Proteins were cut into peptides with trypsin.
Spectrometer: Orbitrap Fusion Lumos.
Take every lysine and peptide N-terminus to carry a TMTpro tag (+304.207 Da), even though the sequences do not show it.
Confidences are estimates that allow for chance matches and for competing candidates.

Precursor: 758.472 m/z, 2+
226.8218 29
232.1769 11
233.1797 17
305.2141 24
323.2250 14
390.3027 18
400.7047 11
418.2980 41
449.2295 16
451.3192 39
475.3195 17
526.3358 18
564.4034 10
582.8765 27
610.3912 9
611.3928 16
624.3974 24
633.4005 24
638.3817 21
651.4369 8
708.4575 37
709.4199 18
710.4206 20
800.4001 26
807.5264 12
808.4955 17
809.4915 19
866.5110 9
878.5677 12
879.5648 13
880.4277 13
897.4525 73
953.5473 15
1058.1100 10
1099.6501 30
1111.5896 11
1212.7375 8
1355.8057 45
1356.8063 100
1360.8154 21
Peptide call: IGYAVGSIK - 0.99
Mods: only the fixed ones
Neutral mass: 1514.929 Da
Order not fixed by the main ion series: none
Fragment assignments:
ion	m/z
tag ion	305.2141
a1	390.3027
b1	418.2980
y1	451.3192
b2	475.3195
y2	564.4034
a3	610.3912
b3	638.3817
y3	651.4369
y4	708.4575
b4	709.4199
y5	807.5264
b5	808.4955
y6	878.5677
y6 isotope	879.5648